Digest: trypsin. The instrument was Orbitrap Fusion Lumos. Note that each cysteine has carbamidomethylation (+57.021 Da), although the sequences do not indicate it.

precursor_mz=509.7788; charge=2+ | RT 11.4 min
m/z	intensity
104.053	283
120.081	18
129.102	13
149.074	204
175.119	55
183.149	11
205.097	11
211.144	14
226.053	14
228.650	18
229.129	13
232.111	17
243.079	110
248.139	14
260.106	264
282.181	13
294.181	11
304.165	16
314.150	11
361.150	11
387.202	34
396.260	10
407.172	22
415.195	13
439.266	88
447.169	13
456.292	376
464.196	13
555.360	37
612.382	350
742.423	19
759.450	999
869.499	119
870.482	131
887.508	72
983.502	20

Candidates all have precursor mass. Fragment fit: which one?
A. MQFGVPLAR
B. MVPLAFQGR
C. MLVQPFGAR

Answer: A
b and y ion matches: 10 for A, 2 for B and 2 for C.

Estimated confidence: 99%
Annotated peaks: 175.119 = y(1) | 456.292 = y(4) | 228.650 = y(4)++ | 555.360 = y(5) | 612.382 = y(6) | 759.450 = y(7) | 887.508 = y(8) | 260.106 = b(2) | 407.172 = b(3) | 464.196 = b(4) | 229.129 = y(2)-NH3 | 439.266 = y(4)-NH3 | 742.423 = y(7)-NH3 | 870.482 = y(8)-NH3 | 243.079 = b(2)-NH3 | 447.169 = b(4)-NH3 | 232.111 = a(2) | 183.149 = int. PL-CO | 205.097 = int. FG | 211.144 = int. PL | 282.181 = int. PLA | 304.165 = int. FGV | 104.053 = immonium M | 120.081 = immonium F